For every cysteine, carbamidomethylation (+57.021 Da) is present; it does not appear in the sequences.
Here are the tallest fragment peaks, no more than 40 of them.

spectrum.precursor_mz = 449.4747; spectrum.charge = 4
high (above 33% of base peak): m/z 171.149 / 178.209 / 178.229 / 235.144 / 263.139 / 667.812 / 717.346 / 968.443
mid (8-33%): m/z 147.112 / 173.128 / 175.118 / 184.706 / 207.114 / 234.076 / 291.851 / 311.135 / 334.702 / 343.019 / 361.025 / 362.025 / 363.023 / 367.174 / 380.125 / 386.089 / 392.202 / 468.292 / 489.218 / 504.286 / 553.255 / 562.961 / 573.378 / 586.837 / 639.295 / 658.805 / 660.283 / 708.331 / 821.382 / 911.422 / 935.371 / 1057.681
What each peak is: a2 (235.144), y11 2+ (667.812), y7 (968.443), b2 (263.139), y12 2+ (717.346), y6 (821.382), y10 2+ (639.295), y8 2+ (553.255), y3 (504.286), y1 (175.118), internal-GTAH (367.174), y11-H2O 2+ (658.805), y12-H2O 2+ (708.331), y4 3+ (207.114)
Proposed sequence: VYVVGTAHFSDDSK(gg)R [confident]
Precursor mass error: +0.0 ppm
Matched intensity: 48%
From protein: TraB domain-containing protein (TRABD, Q9H4I3)
Location: 75-89
Protein's organism: Homo sapiens
Precursor neutral mass: 1793.870 Da

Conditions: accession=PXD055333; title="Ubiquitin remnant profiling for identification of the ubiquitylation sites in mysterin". Organism: Homo sapiens. Sample conditions: strain: HEK293T; material: cells; genotype: mysterin wild type overexpression; extract: K-ε-GG ubiquitin remnant peptide enrichment. The proteins underwent trypsin digestion. Tandem mass spectra were obtained on Orbitrap Fusion Lumos by means of HCD fragmentation.